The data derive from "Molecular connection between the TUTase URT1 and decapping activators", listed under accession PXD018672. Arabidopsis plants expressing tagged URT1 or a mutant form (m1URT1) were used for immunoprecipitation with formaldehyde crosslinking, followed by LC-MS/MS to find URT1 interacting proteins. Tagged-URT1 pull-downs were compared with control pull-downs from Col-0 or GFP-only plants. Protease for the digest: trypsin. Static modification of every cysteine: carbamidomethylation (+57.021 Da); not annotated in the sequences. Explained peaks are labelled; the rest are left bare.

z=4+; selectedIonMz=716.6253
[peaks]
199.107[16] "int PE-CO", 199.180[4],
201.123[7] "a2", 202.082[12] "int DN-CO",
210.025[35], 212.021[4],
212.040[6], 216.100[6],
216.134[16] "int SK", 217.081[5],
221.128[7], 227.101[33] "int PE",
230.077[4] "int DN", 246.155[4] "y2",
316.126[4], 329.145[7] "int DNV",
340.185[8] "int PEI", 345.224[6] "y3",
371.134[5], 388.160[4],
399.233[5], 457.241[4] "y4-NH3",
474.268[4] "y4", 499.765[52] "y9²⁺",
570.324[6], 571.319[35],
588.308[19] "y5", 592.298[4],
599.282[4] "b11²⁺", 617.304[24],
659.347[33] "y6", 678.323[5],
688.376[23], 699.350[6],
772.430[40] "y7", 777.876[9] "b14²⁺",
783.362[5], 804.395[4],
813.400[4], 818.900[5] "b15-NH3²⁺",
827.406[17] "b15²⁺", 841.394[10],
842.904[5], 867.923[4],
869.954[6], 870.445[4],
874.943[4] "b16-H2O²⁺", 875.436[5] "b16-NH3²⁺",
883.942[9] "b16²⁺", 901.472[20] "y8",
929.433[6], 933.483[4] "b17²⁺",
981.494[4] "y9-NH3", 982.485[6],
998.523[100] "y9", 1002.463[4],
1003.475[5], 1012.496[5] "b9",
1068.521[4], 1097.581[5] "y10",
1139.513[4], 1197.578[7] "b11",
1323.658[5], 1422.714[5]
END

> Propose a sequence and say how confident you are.
EVSKPLDNENAKDNVLVPEIANEVAR
Confidence: firm, 99%